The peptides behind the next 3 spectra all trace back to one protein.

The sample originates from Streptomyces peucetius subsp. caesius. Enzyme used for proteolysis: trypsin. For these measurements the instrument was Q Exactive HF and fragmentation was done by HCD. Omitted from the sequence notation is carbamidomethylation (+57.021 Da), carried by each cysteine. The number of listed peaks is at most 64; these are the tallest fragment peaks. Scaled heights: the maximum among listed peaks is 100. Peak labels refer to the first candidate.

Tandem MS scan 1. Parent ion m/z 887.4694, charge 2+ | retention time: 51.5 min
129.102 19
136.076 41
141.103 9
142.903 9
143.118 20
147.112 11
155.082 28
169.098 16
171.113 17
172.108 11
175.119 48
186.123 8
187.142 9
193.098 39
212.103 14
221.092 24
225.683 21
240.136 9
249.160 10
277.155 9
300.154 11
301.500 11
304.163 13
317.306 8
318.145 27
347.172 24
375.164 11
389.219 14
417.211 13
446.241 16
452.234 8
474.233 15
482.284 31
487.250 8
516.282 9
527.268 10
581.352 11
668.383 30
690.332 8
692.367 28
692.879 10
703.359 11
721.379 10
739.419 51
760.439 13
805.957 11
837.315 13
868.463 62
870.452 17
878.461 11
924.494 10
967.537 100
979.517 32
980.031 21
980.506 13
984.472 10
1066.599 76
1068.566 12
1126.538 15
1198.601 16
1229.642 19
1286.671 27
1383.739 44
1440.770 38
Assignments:
| m/z | ion |
|---|---|
| 175.119 | y(1) |
| 482.284 | y(4) |
| 581.352 | y(5) |
| 668.383 | y(6) |
| 739.419 | y(7) |
| 868.463 | y(8) |
| 967.537 | y(9) |
| 1066.599 | y(10) |
| 1383.739 | y(13) |
| 692.367 | y(13)^2 |
| 1440.770 | y(14) |
| 221.092 | b(2) |
| 193.098 | a(2) |
| 878.461 | prec-H2O^2 |
| 143.118 | internal LG-CO |
| 155.082 | internal GP |
| 171.113 | internal LG |
| 212.103 | internal GPG |
| 249.160 | internal YL-CO |
| 277.155 | internal YL |
| 300.154 | internal VEA |
| 318.145 | internal PGY |
| 375.164 | internal GPGY |
| 417.211 | internal PGYV |
| 516.282 | internal PGYVV |
| 136.076 | immonium Y |
Sequences that fit:
- GYLGPGYVVEASVGHIR, 99%

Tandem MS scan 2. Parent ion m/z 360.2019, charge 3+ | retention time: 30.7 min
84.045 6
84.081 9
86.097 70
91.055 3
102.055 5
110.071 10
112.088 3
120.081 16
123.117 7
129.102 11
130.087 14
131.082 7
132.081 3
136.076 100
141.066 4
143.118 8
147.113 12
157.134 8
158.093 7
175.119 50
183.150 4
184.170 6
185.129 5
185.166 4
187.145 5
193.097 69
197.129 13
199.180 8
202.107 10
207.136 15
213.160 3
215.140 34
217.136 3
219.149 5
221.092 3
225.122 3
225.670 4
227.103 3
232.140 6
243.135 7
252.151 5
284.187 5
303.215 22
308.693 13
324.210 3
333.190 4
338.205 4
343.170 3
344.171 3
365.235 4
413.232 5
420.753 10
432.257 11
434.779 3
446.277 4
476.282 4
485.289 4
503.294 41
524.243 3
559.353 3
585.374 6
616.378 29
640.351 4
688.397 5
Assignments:
| m/z | ion |
|---|---|
| 175.119 | y(1) |
| 303.215 | y(2) |
| 432.257 | y(3) |
| 503.294 | y(4) |
| 252.151 | y(4)^2 |
| 616.378 | y(5) |
| 308.693 | y(5)^2 |
| 365.235 | y(6)^2 |
| 221.092 | b(2) |
| 158.093 | y(1)-NH3 |
| 485.289 | y(4)-H2O |
| 420.753 | y(7)-H2O^2 |
| 193.097 | a(2) |
| 157.134 | internal LA-CO |
| 185.129 | internal LA |
| 215.140 | internal EL-CO |
| 225.122 | internal EL-H2O |
| 243.135 | internal EL |
| 84.045 | immonium E-H2O |
| 84.081 | immonium K-NH3 |
| 86.097 | immonium L/I |
| 102.055 | immonium E |
| 112.088 | immonium R-NH3 |
| 136.076 | immonium Y |
Sequences that fit:
- GYELLAEKR, 99%

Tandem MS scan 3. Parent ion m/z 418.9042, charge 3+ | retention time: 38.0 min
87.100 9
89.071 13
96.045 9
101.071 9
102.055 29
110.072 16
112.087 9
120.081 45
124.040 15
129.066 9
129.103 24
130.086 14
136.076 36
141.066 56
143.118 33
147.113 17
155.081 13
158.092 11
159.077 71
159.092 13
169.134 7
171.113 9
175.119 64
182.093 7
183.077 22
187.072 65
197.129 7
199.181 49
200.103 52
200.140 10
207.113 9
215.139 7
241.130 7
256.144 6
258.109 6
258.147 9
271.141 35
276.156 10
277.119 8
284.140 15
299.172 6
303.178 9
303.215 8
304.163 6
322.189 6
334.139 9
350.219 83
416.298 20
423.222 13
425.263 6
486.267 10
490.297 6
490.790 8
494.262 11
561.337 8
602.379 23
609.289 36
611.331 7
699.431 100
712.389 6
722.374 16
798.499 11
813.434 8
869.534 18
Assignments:
| m/z | ion |
|---|---|
| 175.119 | y(1) |
| 303.215 | y(2) |
| 416.298 | y(3) |
| 602.379 | y(4) |
| 699.431 | y(5) |
| 350.219 | y(5)^2 |
| 798.499 | y(6) |
| 869.534 | y(7) |
| 187.072 | b(2) |
| 258.109 | b(3) |
| 158.092 | y(1)-NH3 |
| 200.140 | y(3)-NH3^2 |
| 490.790 | y(8)-NH3^2 |
| 159.077 | a(2) |
| 271.141 | internal AQA |
| 299.172 | internal QAV |
| 101.071 | immonium Q |
| 102.055 | immonium E |
| 112.087 | immonium R-NH3 |
| 159.092 | immonium W |
Sequences that fit:
- GEAQAVPWLKR, 99%

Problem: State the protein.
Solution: DNA topoisomerase 1 (topA, A0ABY6I9D3).

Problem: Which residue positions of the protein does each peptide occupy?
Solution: GYLGPGYVVEASVGHIR (28-44), GEAQAVPWLKR (583-593), GYELLAEKR (873-881).

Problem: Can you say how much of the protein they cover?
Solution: The covered part amounts to 37 of 941 residues (4%).